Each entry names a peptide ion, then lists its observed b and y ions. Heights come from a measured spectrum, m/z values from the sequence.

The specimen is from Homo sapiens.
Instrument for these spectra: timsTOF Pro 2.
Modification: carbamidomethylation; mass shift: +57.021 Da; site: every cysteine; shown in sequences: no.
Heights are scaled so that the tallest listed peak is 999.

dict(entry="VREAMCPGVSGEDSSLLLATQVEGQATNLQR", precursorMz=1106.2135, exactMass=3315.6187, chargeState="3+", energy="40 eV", Mz=[256.177,303.178,416.262,530.305,587.297,631.352,672.847,702.389,708.365,747.328,830.448,887.469,894.916,951.458,986.977,1000.470,1016.512,1037.501,1087.502,1101.530,1115.569,1115.580,1151.064,1215.586,1243.639,1244.096,1285.656,1308.126,1343.644,1344.687,1394.168,1415.724,1451.189,1507.732,1571.761,1641.892], ab=[392,999,329,430,519,873,316,519,367,341,670,544,430,354,683,126,519,417,557,177,367,658,278,164,291,303,658,291,670,266,771,670,341,278,594,266], ann=["b2","y2","y3","y4","b5","y5","y12++","y6","y13++","b6","y7","y8","b17++","b18++","b19++","b9","y9","b20++","b10","b21++","y21++","y10","b22++","b23++","y11","b24++","y25++","b25++","b26++","y12","b27++","y13","b28++","b29++","b30++","y15"])

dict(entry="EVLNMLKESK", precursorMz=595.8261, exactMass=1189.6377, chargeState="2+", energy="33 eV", Mz=[342.202,456.245,491.282,587.286,604.366,735.407,849.450,962.534], ab=[481,204,204,759,925,925,407,999], ann=["b3","b4","y4","b5","y5","y6","y7","y8"])

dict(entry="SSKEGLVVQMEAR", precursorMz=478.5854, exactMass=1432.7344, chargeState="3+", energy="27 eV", Mz=[246.156,375.199,432.209,489.230,506.239,566.295,602.314,634.298,701.383,733.366,800.451,1002.540], ab=[796,542,406,220,999,356,779,406,406,762,423,169], ann=["y2","y3","b4","b5","y4","y10++","b6","y5","b7","y6","b8","y9"])

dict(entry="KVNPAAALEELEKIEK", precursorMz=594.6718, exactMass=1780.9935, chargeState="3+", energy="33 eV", Mz=[389.239,444.755,510.303,512.277,517.334,581.341,636.856,646.377,652.378,672.374,720.901,759.461,888.504,1017.546,1201.667,1272.705], ab=[999,157,314,757,214,143,143,899,757,157,342,171,357,500,514,185], ann=["y3","y7++","b5","b10++","y4","b6","y11++","y5","b7","y12++","y13++","y6","y7","y8","y10","y11"])

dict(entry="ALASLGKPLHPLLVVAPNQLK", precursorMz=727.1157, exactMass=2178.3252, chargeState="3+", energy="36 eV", Mz=[343.198,456.282,494.801,513.303,543.327,596.377,599.351,599.869,641.398,656.411,664.906,670.388,705.945,721.448,755.479,769.457,769.974,790.998,834.022,851.535,862.533,868.525,919.075,962.591,981.609,988.594,998.109,1017.117,1054.651,1191.746,1328.805,1538.942], ab=[201,185,564,669,185,201,628,935,89,322,81,467,999,338,177,290,644,443,387,346,346,427,210,226,314,370,177,250,467,274,226,379], ann=["b4","b5","b10++","b6","b11++","y11++","y5","b12++","b7","b13++","y12++","y6","b14++","y13++","b15++","y7","y14++","b16++","y15++","b9","y16++","y8","y17++","y18++","y9","b10","y19++","b20++","y20++","y11","y12","y14"])

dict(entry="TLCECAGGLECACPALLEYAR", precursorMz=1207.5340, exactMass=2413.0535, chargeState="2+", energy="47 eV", Mz=[375.170,409.219,504.212,538.262,651.346,664.243,764.430,792.302,835.467,849.323,932.520,962.407,1091.450,1092.551,1251.480,1322.517,1323.618,1452.661,1679.788], ab=[376,391,999,579,362,666,970,680,420,319,666,521,145,478,637,333,188,145,145], ann=["b3","y3","b4","y4","y5","b5","y6","b7","y7","b8","y8","b9","b10","y9","b11","b12","y11","y12","y15"])

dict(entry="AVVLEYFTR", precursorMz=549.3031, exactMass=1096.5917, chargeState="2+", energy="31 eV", Mz=[270.181,383.265,423.235,586.298,715.341,828.425,927.493,1026.562], ab=[155,55,233,394,999,539,466,139], ann=["b3","b4","y3","y4","y5","y6","y7","y8"])

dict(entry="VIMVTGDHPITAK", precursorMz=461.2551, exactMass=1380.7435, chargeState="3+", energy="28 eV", Mz=[344.200,419.725,529.334,666.393,781.420,838.442,939.489,1038.558,1169.598], ab=[285,582,999,922,263,132,845,538,417], ann=["b3","y8++","y5","y6","y7","y8","y9","y10","y11"])

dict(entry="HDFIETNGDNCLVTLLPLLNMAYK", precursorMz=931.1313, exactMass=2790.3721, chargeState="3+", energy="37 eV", Mz=[310.176,381.213,400.162,475.262,513.246,531.804,626.297,642.288,652.254,688.405,708.796,743.336,758.330,808.854,857.379,921.938,949.518,1029.427,1062.602,1083.549,1143.470,1175.686,1276.733,1303.501,1375.802,1416.585,1488.886,1515.653,1616.701], ab=[88,88,203,760,97,221,186,336,548,274,469,203,221,212,451,583,999,433,88,230,195,416,97,212,336,371,97,97,88], ann=["y2","y3","b3","y8++","b4","y9++","y5","b5","b11++","y12++","b12++","b6","b13++","b14++","b7","b16++","y8","b9","y9","b19++","b10","y10","y11","b11","y12","b12","y13","b13","b14"])